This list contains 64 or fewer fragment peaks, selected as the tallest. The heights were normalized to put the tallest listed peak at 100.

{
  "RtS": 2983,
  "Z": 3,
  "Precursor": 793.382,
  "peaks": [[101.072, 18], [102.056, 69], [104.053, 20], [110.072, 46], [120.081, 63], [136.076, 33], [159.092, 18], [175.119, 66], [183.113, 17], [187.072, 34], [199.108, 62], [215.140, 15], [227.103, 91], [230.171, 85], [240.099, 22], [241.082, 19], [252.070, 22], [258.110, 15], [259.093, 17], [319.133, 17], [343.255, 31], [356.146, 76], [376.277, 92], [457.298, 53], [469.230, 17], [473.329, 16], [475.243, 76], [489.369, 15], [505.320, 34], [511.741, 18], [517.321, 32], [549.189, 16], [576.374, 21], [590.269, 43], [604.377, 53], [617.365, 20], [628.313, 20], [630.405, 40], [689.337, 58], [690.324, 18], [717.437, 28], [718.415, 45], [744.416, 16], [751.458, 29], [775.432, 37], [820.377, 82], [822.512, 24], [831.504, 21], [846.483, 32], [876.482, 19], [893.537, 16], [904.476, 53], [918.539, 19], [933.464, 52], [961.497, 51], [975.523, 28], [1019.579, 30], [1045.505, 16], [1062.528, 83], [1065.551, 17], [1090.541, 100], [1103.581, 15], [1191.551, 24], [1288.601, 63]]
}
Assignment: (tmt)-LNFNGEGEPEELMVDNWR 99%
Chemical formula: C101[13C]4H157N26[15N]O34S
Cleavages seen: 14 of 17
Protein match: Carbonic anhydrase 2 (CA2, P00918)
Location: 228-245
Species: Homo sapiens
Order taken from the database: F3-N4, N16-W17
Explained peaks:
175.119,y1
475.243,y3
590.269,y4
689.337,y5
820.377,y6
933.464,y7
1191.551,y9
1288.601,y10
343.255,b1
457.298,b2
718.415,b4
775.432,b5
904.476,b6
961.497,b7
1090.541,b8
576.374,a3
876.482,a6
187.072,GE internal
199.108,EP-CO internal
227.103,EP internal
241.082,EE-H2O internal
259.093,EE internal
356.146,EPE internal
469.230,PEEL internal
102.056,imm E
104.053,imm M
120.081,imm F
159.092,imm W
230.171,cleaved tag

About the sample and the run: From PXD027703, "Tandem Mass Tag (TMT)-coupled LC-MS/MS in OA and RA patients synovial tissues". Sample species: Homo sapiens. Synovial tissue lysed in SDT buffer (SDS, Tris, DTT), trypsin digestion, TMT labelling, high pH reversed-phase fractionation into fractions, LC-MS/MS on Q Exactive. Conditions of this sample: run type: fraction series; material: synovial tissue; mixed groups: rheumatoid arthritis pools and osteoarthritis pools; extract: high pH reversed-phase peptide fraction. The proteins were cleaved with trypsin. Tandem mass spectra were obtained on Q Exactive by means of HCD fragmentation.